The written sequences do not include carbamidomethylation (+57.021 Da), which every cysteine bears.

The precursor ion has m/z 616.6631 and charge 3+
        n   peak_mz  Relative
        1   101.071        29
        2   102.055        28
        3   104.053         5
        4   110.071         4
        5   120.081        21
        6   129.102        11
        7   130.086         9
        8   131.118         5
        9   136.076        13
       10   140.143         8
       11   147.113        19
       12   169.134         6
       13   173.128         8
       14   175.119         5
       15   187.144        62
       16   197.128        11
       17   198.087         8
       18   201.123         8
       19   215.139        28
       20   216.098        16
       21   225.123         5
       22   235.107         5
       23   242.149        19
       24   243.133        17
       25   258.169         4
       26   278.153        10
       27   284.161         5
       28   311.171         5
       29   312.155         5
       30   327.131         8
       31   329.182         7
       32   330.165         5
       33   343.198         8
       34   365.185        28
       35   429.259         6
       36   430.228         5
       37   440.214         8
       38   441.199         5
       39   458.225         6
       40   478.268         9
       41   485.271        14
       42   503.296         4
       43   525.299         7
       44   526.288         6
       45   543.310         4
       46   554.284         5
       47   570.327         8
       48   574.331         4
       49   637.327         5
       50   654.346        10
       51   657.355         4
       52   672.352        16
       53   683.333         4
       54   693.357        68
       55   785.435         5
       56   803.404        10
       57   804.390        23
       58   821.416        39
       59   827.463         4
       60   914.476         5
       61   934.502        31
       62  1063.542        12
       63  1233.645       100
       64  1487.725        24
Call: TLQSLEIELQSQLSMK
Confidence: confident
Also possible: n/a
Modifications: none; Calculated monoisotopic mass: 1846.9710 Da; Error: -1.9 ppm; Intensity explained: 69%; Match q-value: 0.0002; Order not shown by the fragments: T1-L2, S11-Q12
Annotated peaks: y1 (147.113), y2 (278.153), y3 (365.185), y4 (478.268), y6 (693.357), y7 (821.416), y8 (934.502), y9 (1063.542), b2 (215.139), b3 (343.198), b4 (430.228), b5 (543.310), b6 (672.352), b7 (785.435), b8 (914.476), y1-18 (129.102), y1-17 (130.086), y7-18 (803.404), y7-17 (804.390), b2-18 (197.128), b5-18 (525.299), b5-17 (526.288), b6-18 (654.346), a2 (187.144), internal SL-28 (173.128), internal QS-18 (198.087), internal SL (201.123), internal QS (216.098), internal LE-18 (225.123), internal LQ (242.149), internal LE (243.133), internal LQS-18 (311.171), internal SLE-18 (312.155), internal LQS (329.182), internal SLE (330.165), internal QSLE (458.225), immonium Q (101.071), immonium E (102.055), immonium M (104.053)

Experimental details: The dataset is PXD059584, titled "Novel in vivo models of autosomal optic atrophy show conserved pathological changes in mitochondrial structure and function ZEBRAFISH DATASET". The sample was prepared from Danio rerio. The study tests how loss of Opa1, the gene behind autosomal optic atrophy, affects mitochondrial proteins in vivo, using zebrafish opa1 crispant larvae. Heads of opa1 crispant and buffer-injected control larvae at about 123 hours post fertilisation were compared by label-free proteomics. Recorded for this sample: material: larval heads. The protease here was trypsin. The measurements were made on Q Exactive. Note that fragments of known charge are reported as if singly charged.